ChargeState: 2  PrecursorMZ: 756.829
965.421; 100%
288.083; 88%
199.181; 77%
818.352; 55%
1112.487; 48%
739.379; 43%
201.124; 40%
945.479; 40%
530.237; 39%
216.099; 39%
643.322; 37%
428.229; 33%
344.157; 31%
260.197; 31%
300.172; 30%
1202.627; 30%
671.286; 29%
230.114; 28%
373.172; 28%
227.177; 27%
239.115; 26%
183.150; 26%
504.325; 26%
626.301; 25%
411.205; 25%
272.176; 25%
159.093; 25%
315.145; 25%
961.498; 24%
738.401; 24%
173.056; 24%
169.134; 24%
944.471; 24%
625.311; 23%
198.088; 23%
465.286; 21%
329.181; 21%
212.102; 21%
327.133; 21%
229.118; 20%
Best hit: GDDLFFFNC[+57.0215]SYK 99%
Elemental formula: C70H93N15O21S; Monoisotopic mass: 1511.6391 Da; Intensity explained: 26%; Cleavages seen: 6 of 11; Residues whose order the peaks leave open: G1-D2, N8-K12
Matched peaks:
965.421; 100% y7
288.083; 88% b3
199.181; 77% ?
818.352; 55% y6
1112.487; 48% y8
739.379; 43% ?
201.124; 40% ?
945.479; 40% ?
530.237; 39% ?
216.099; 39% ?
643.322; 37% ?
428.229; 33% ?
344.157; 31% ?
260.197; 31% ?
300.172; 30% ?
1202.627; 30% ?
671.286; 29% y5
230.114; 28% ?
373.172; 28% ?
227.177; 27% ?
239.115; 26% ?
183.150; 26% ?
504.325; 26% ?
626.301; 25% ?
411.205; 25% ?
272.176; 25% ?
159.093; 25% ?
315.145; 25% ?
961.498; 24% ?
738.401; 24% ?
173.056; 24% b2
169.134; 24% ?
944.471; 24% ?
625.311; 23% ?
198.088; 23% ?
465.286; 21% ?
329.181; 21% ?
212.102; 21% ?
327.133; 21% ?
229.118; 20% ?

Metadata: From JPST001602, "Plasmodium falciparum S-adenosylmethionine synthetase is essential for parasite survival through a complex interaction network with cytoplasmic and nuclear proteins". The study characterises S-adenosylmethionine synthetase (PfSAMS) of Plasmodium falciparum with a conditional knockdown and proximity-dependent biotin identification (BioID). Parasite lines expressing PfSAMS fused to GFP-BirA were biotin-labelled, and biotinylated proteins from schizonts or gametocytes were enriched on streptavidin and compared with controls to define the PfSAMS interaction network. Sample details: organism: Plasmodium falciparum; strain: NF54; extract: streptavidin pull-down of biotinylated proteins; method: nanoLC-MS/MS Orbitrap Exploris 480 DDA positive mode. Enzymatic digestion was performed using trypsin. Ion dissociation was performed by HCD.